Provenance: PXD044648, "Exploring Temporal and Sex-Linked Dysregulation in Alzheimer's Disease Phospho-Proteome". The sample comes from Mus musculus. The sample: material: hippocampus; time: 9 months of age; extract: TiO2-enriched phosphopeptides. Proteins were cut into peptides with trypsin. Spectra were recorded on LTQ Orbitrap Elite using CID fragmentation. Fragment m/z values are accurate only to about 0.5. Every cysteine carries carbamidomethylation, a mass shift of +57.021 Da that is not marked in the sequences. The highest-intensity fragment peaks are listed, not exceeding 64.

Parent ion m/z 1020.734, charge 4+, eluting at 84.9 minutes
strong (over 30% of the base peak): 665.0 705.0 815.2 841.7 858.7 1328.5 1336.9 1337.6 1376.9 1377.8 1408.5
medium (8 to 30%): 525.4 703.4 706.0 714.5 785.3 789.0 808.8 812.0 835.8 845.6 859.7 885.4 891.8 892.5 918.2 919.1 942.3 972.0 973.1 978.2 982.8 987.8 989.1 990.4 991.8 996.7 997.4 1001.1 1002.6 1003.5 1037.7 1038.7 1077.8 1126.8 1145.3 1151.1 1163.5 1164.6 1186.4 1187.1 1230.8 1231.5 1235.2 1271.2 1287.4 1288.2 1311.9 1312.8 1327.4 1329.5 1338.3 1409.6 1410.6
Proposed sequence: IPQEPRPSPEGDPS(ph)PPPPPTPMSALVPDTPPDT(ph)PPALK
Confidence in the match: very weak, 30%
Alternative assignments: IPQEPRPS(ph)PEGDPSPPPPPTPMSALVPDTPPDT(ph)PPALK - very weak, 20%; IPQEPRPSPEGDPSPPPPPT(ph)PMSALVPDTPPDT(ph)PPALK - very weak, 10%; IPQEPRPSPEGDPS(ph)PPPPPTPMSALVPDT(ph)PPDTPPALK - very weak, 10%; none of these - very weak, 30%
Precursor neutral mass: 4078.907 Da
Assignments, taking the likeliest candidate:
- y5, 525.4
- y11, 1231.5
- y12 +P, 1328.5
- y12++, 665.0
- y13++ +V, 714.5
- b9, 1002.6
- b20++, 1077.8
- b23++ +PMS, 1235.2
- b26++ +ALV, 1376.9
- b6-H2O, 703.4
- b23-H3PO4++, 1186.4
- y12 isotope, 1329.5